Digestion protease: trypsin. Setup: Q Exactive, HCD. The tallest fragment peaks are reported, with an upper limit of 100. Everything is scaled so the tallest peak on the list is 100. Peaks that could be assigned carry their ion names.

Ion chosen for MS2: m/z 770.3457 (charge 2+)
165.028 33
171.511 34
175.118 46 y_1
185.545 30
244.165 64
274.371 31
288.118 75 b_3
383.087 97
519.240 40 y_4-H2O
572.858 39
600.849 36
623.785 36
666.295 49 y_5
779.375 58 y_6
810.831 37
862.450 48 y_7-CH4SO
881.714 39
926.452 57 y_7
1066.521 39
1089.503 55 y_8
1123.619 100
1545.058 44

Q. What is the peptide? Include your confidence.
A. TGEYYFIEM[+15.9949]NTR
Est. probability: 0.99

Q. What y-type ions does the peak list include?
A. y1, y5, y6, y7 and y8.

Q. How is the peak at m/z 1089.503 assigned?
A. Assignment for m/z 1089.503: y_8, i.e. the last 8 residues (YFIEMNTR), charge 1+.

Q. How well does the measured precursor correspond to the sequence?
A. The m/z should be 770.3428 in theory, so the error is +3.7 ppm.

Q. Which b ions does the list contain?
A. b3.